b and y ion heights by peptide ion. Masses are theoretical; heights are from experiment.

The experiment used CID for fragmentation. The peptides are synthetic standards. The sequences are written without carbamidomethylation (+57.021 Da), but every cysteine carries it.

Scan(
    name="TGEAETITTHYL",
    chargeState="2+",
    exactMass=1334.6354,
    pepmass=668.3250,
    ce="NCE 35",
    ms2={288.119: (9, "b3"), 295.165: (17, "y2"), 359.156: (12, "b4"), 374.205: (1, "y6²⁺"), 432.224: (15, "y3"), 488.199: (20, "b5"), 489.251: (4, "y8²⁺"), 521.246: (18, "b10²⁺"), 524.769: (1, "y9²⁺"), 533.272: (21, "y4"), 589.246: (43, "b6"), 589.290: (43, "y10²⁺"), 602.778: (33, "b11²⁺"), 617.801: (2, "y11²⁺"), 634.320: (100, "y5"), 702.330: (20, "b7"), 747.404: (35, "y6"), 803.378: (8, "b8"), 848.451: (59, "y7"), 904.426: (3, "b9"), 977.494: (37, "y8"), 1041.485: (37, "b10"), 1048.531: (33, "y9"), 1177.573: (4, "y10"), 1204.548: (2, "b11"), 1234.595: (1, "y11")}
)

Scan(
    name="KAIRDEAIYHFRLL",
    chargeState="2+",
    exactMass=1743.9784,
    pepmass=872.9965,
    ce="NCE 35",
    ms2={245.186: (1, "y2"), 313.223: (1, "b3"), 401.287: (3, "y3"), 449.261: (1, "b8²⁺"), 469.325: (13, "b4"), 481.285: (1, "y7²⁺"), 548.355: (1, "y4"), 581.324: (2, "y9²⁺"), 584.352: (47, "b5"), 599.322: (3, "b10²⁺"), 638.838: (3, "y10²⁺"), 685.414: (9, "y5"), 713.394: (5, "b6"), 750.907: (17, "b12²⁺"), 773.430: (8, "y12²⁺"), 784.431: (10, "b7"), 807.449: (100, "b13²⁺"), 808.949: (13, "y13²⁺"), 848.478: (2, "y6"), 897.515: (3, "b8"), 961.562: (1, "y7"), 1032.599: (1, "y8"), 1060.579: (1, "b9"), 1161.641: (51, "y9"), 1197.637: (1, "b10"), 1276.668: (4, "y10"), 1344.706: (1, "b11"), 1500.807: (2, "b12"), 1545.854: (1, "y12"), 1616.891: (3, "y13")}
)

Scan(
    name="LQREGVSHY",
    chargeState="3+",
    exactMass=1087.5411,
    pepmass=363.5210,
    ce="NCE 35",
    ms2={182.081: (12, "y1"), 199.629: (1, "b3²⁺"), 242.150: (6, "b2"), 253.124: (1, "y4²⁺"), 264.150: (3, "b4²⁺"), 281.635: (1, "y5²⁺"), 292.661: (3, "b5²⁺"), 319.140: (5, "y2"), 342.195: (12, "b6²⁺"), 346.156: (39, "y6²⁺"), 406.172: (16, "y3"), 424.206: (64, "y7²⁺"), 454.241: (27, "b8²⁺"), 488.236: (100, "y8²⁺"), 505.241: (7, "y4"), 527.294: (1, "b4"), 562.262: (4, "y5"), 584.315: (2, "b5"), 683.383: (1, "b6"), 691.305: (1, "y6"), 770.416: (1, "b7")}
)

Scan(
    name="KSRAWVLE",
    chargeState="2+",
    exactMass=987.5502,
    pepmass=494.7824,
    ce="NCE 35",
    ms2={148.060: (7, "y1"), 216.134: (1, "b2"), 222.140: (1, "b4²⁺"), 261.145: (23, "y2"), 315.180: (2, "b5²⁺"), 360.213: (1, "y3"), 364.714: (14, "b6²⁺"), 372.235: (12, "b3"), 387.219: (1, "y6²⁺"), 421.256: (100, "b7²⁺"), 430.735: (6, "y7²⁺"), 443.272: (3, "b4"), 546.292: (1, "y4"), 617.329: (2, "y5"), 629.352: (11, "b5"), 728.420: (45, "b6"), 773.430: (2, "y6"), 841.504: (20, "b7"), 860.462: (16, "y7")}
)

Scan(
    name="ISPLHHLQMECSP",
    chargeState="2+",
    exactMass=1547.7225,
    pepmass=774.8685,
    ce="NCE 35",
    ms2={298.176: (1, "b3"), 343.193: (1, "b6²⁺"), 363.133: (5, "y3"), 411.260: (1, "b4"), 463.764: (1, "b8²⁺"), 492.176: (2, "y4"), 501.213: (1, "y8²⁺"), 529.284: (2, "b9²⁺"), 548.319: (3, "b5"), 569.742: (1, "y9²⁺"), 593.805: (11, "b10²⁺"), 623.216: (6, "y5"), 626.284: (1, "y10²⁺"), 673.821: (34, "b11²⁺"), 674.810: (34, "y11²⁺"), 685.378: (6, "b6"), 717.337: (100, "b12²⁺"), 718.326: (7, "y12²⁺"), 751.275: (8, "y6"), 798.462: (9, "b7"), 864.359: (2, "y7"), 926.521: (21, "b8"), 1001.418: (5, "y8"), 1057.561: (16, "b9"), 1138.477: (5, "y9"), 1186.604: (16, "b10"), 1251.561: (1, "y10"), 1346.634: (4, "b11"), 1348.614: (2, "y11"), 1433.666: (2, "b12")}
)

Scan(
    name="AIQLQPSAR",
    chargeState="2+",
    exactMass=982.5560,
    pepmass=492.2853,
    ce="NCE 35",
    ms2={175.119: (1, "y1"), 185.128: (6, "b2"), 215.624: (1, "y4²⁺"), 246.156: (1, "y2"), 279.653: (1, "y5²⁺"), 313.187: (27, "b3"), 333.188: (1, "y3"), 336.195: (1, "y6²⁺"), 400.225: (49, "y7²⁺"), 426.271: (23, "b4"), 430.241: (100, "y4"), 456.767: (1, "y8²⁺"), 554.330: (54, "b5"), 558.299: (26, "y5"), 651.382: (1, "b6"), 671.383: (30, "y6"), 738.414: (1, "b7"), 799.442: (14, "y7"), 809.452: (1, "b8")}
)

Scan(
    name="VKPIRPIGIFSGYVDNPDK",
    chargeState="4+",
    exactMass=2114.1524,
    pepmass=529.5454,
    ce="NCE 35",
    ms2={198.808: (9, "b5³⁺"), 228.171: (10, "b2"), 231.159: (1, "b6³⁺"), 237.121: (2, "y4²⁺"), 262.140: (2, "y2"), 268.853: (3, "b7³⁺"), 294.635: (3, "y5²⁺"), 325.223: (2, "b3"), 344.169: (41, "y6²⁺"), 346.234: (2, "b6²⁺"), 359.193: (10, "y3"), 425.701: (14, "y7²⁺"), 431.287: (3, "b8²⁺"), 438.307: (4, "b4"), 454.211: (74, "y8²⁺"), 473.235: (61, "y4"), 476.950: (39, "b13³⁺"), 497.727: (4, "y9²⁺"), 509.973: (100, "b14³⁺"), 548.315: (10, "b15³⁺"), 559.958: (3, "y15³⁺"), 561.363: (8, "b10²⁺"), 571.262: (3, "y10²⁺"), 586.330: (16, "b16³⁺"), 588.262: (82, "y5"), 594.409: (4, "b5"), 597.653: (4, "y16³⁺"), 604.879: (17, "b11²⁺"), 618.681: (5, "b17³⁺"), 633.390: (66, "b12²⁺"), 656.314: (11, "y12²⁺"), 672.702: (13, "y18³⁺"), 687.331: (50, "y6"), 691.461: (3, "b6"), 714.922: (86, "b13²⁺"), 761.383: (1, "y14²⁺"), 764.456: (12, "b14²⁺"), 804.545: (1, "b7"), 821.969: (2, "b15²⁺"), 839.433: (1, "y15²⁺"), 850.394: (7, "y7"), 861.567: (1, "b8"), 907.416: (1, "y8"), 927.517: (1, "b17²⁺"), 944.502: (3, "y17²⁺"), 974.651: (1, "b9"), 994.448: (1, "y9"), 1208.751: (1, "b11")}
)

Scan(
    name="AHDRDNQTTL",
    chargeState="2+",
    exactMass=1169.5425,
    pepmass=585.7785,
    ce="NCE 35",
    ms2={209.103: (22, "b2"), 233.150: (5, "y2"), 298.133: (2, "b5²⁺"), 324.130: (4, "b3"), 355.154: (7, "b6²⁺"), 419.184: (8, "b7²⁺"), 462.256: (4, "y4"), 469.707: (23, "b8²⁺"), 520.231: (40, "b9²⁺"), 550.260: (75, "y9²⁺"), 576.299: (100, "y5"), 595.258: (18, "b5"), 691.326: (4, "y6"), 837.360: (12, "b7"), 847.427: (7, "y7"), 938.407: (12, "b8"), 962.454: (44, "y8"), 1039.455: (4, "b9")}
)

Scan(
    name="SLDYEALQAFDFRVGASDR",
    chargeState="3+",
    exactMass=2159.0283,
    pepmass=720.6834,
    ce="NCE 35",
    ms2={253.122: (1, "y5²⁺"), 290.146: (1, "y2"), 316.150: (4, "b3"), 377.178: (1, "y3"), 380.707: (2, "y7²⁺"), 448.215: (1, "y4"), 454.241: (7, "y8²⁺"), 479.214: (2, "b4"), 505.237: (4, "y5"), 511.754: (14, "y9²⁺"), 585.289: (10, "y10²⁺"), 604.305: (2, "y6"), 608.256: (4, "b5"), 620.807: (10, "y11²⁺"), 679.293: (5, "b6"), 684.836: (23, "y12²⁺"), 741.378: (22, "y13²⁺"), 776.897: (33, "y14²⁺"), 778.873: (6, "b13²⁺"), 792.377: (4, "b7"), 828.407: (5, "b14²⁺"), 841.418: (28, "y15²⁺"), 856.918: (1, "b15²⁺"), 892.436: (1, "b16²⁺"), 907.474: (1, "y8"), 920.436: (3, "b8"), 922.950: (27, "y16²⁺"), 935.952: (1, "b17²⁺"), 980.463: (100, "y17²⁺"), 991.473: (4, "b9"), 993.466: (1, "b18²⁺"), 1037.005: (1, "y18²⁺"), 1138.542: (3, "b10"), 1169.570: (1, "y10"), 1253.568: (1, "b11"), 1368.666: (1, "y12"), 1400.637: (1, "b12"), 1556.738: (1, "b13"), 1681.829: (1, "y15")}
)

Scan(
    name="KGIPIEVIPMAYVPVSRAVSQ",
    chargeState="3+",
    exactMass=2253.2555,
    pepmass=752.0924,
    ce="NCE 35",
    ms2={234.108: (4, "y2"), 255.176: (1, "b5²⁺"), 319.697: (1, "b6²⁺"), 324.177: (2, "y6²⁺"), 333.177: (2, "y3"), 369.231: (1, "b7²⁺"), 396.261: (1, "b4"), 404.214: (2, "y4"), 422.238: (7, "y8²⁺"), 474.300: (5, "b9²⁺"), 509.345: (1, "b5"), 539.820: (2, "b10²⁺"), 553.304: (3, "y10²⁺"), 560.315: (4, "y5"), 575.339: (7, "b11²⁺"), 638.387: (6, "b6"), 647.347: (6, "y6"), 654.342: (5, "y12²⁺"), 656.870: (21, "b12²⁺"), 702.869: (18, "y13²⁺"), 706.405: (74, "b13²⁺"), 737.456: (19, "b7"), 746.416: (1, "y7"), 759.411: (3, "y14²⁺"), 804.465: (5, "b15²⁺"), 843.468: (35, "y8"), 847.981: (5, "b16²⁺"), 850.540: (10, "b8"), 873.466: (7, "y16²⁺"), 942.537: (6, "y9"), 947.592: (6, "b9"), 961.550: (24, "b18²⁺"), 978.535: (3, "y18²⁺"), 1011.084: (100, "b19²⁺"), 1054.600: (62, "b20²⁺"), 1063.588: (5, "y20²⁺"), 1078.633: (2, "b10"), 1105.600: (2, "y10"), 1149.670: (2, "b11"), 1176.637: (1, "y11"), 1312.733: (2, "b12"), 1404.730: (1, "y13"), 1411.802: (3, "b13")}
)

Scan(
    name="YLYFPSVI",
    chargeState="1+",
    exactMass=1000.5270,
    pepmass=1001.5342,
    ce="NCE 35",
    ms2={318.202: (1, "y3"), 415.255: (51, "y4"), 440.218: (6, "b3"), 562.324: (23, "y5"), 587.286: (11, "b4"), 684.339: (5, "b5"), 725.387: (12, "y6"), 771.371: (5, "b6"), 838.471: (1, "y7"), 870.440: (100, "b7")}
)

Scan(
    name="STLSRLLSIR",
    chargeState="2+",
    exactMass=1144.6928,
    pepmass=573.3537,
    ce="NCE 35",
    ms2={175.119: (18, "y1"), 189.087: (3, "b2"), 273.156: (1, "b5²⁺"), 288.203: (5, "y2"), 301.205: (1, "y5²⁺"), 302.171: (2, "b3"), 375.235: (20, "y3"), 379.256: (3, "y6²⁺"), 389.203: (3, "b4"), 422.772: (5, "y7²⁺"), 429.756: (4, "b8²⁺"), 479.314: (7, "y8²⁺"), 486.298: (4, "b9²⁺"), 488.319: (20, "y4"), 529.838: (11, "y9²⁺"), 545.304: (100, "b5"), 601.403: (29, "y5"), 658.388: (6, "b6"), 757.504: (1, "y6"), 771.472: (21, "b7"), 844.536: (4, "y7"), 858.504: (17, "b8"), 957.620: (2, "y8"), 971.588: (41, "b9"), 1058.668: (1, "y9")}
)

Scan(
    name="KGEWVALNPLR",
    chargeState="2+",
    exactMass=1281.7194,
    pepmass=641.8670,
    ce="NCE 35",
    ms2={175.119: (1, "y1"), 186.124: (2, "b2"), 288.203: (2, "y2"), 300.661: (6, "b5²⁺"), 315.166: (9, "b3"), 336.179: (1, "b6²⁺"), 342.214: (2, "y6²⁺"), 385.256: (15, "y3"), 391.748: (1, "y7²⁺"), 498.269: (2, "b9²⁺"), 499.299: (30, "y4"), 501.246: (14, "b4"), 549.309: (2, "y9²⁺"), 600.314: (26, "b5"), 612.383: (37, "y5"), 671.351: (9, "b6"), 683.420: (100, "y6"), 782.488: (56, "y7"), 784.435: (14, "b7"), 898.478: (12, "b8"), 968.568: (34, "y8"), 995.531: (1, "b9"), 1097.610: (11, "y9"), 1108.615: (9, "b10"), 1154.632: (43, "y10")}
)